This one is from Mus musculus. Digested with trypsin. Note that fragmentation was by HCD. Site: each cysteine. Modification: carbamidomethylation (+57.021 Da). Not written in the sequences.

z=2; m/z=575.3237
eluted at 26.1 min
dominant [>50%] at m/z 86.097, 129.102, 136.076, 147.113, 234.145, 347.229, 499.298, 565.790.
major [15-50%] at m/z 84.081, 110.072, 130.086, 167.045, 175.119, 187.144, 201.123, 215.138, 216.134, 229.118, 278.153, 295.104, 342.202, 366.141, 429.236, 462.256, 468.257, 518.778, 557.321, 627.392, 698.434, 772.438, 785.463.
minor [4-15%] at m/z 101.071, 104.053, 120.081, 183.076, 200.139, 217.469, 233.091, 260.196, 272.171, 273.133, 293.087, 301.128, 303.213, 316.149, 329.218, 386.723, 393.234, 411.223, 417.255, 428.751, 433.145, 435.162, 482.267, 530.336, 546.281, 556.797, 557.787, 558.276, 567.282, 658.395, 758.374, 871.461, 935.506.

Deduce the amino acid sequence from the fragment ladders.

The precursor appears at m/z 575.3237 with charge 2+; its neutral mass is 1148.633 Da.

Stepping through the y ions from the C-terminus, beginning from water plus a proton (19.018):
y1 147.113: +128.095 = K
y2 303.213: +156.100 = R
y3 417.255: +114.042 = N
y4 530.336: +113.081 = L/I
y5 658.395: +128.059 = Q
y6 772.438: +114.043 = N
y7 935.506: +163.068 = Y
Last y ion to MH+: 214.13 = a mass that would fit L/I + T

Combined: [214.13]YNQLNRK. These steps give only the mass of each gap. L = Leu or Ile.

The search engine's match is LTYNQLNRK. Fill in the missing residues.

214.13 Da is LT, whose residues add up to 214.132.
Whole peptide: calculated 1148.630 Da, measured 1148.633.

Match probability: 99%
Peak labels:
84.081	K-NH3 immonium
86.097	L/I immonium
101.071	Q immonium
129.102	y1-H2O
130.086	y1-NH3
136.076	Y immonium
147.113	y1
187.144	a2
215.138	b2
303.213	y2
386.723	y6++
417.255	y3
468.257	y7++
518.778	y8++
530.336	y4
658.395	y5
772.438	y6
935.506	y7